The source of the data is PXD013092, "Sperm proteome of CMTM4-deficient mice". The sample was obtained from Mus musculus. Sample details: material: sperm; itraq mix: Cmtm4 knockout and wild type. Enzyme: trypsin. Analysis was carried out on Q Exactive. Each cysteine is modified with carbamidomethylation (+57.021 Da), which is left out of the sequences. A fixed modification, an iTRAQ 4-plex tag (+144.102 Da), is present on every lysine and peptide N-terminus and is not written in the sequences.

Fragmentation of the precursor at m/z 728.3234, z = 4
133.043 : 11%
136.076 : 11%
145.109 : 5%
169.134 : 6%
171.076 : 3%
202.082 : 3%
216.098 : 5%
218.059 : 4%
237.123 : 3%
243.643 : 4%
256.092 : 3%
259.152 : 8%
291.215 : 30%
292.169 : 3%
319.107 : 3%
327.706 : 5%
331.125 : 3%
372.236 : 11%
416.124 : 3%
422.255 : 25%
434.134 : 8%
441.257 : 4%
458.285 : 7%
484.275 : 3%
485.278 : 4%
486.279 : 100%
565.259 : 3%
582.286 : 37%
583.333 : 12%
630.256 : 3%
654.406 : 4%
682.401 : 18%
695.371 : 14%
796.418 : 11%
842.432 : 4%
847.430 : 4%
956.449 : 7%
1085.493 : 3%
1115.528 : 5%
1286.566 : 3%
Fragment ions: 291.215 (y1), 422.255 (y2), 582.286 (y3), 695.371 (y4), 796.418 (y5), 956.449 (y6), 1085.493 (y7), 1286.566 (y9), 259.152 (b1), 372.236 (b2), 486.279 (b3), 583.333 (b4), 682.401 (b5), 842.432 (b6), 1115.528 (b9), 565.259 (y3-NH3), 458.285 (a3), 654.406 (a5), 202.082 (int(SN)), 216.098 (int(NT)), 218.059 (int(CG)), 319.107 (int(CGT)), 331.125 (int(SNE)), 434.134 (int(CGTD)), 630.256 (int(PVCGTD)), 133.043 (imm C(cam)), 136.076 (imm Y), 145.109 (tag ion)
Rank 1: NLNPVCGTDMNTYSNECTLCMK [99%]
Calculated monoisotopic mass: 2909.2730 Da | Error: -2.9 ppm | Share of listed intensity explained: 89% | Bonds covered: 15 of 21 | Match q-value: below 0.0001 | From protein: Serine protease inhibitor Kazal-type 2 (Spink2, Q8BMY7) | Protein positions: 49-70 | Organism: Mus musculus | Stretches of unproven order: G7-D9, M10-Y13, S14-N15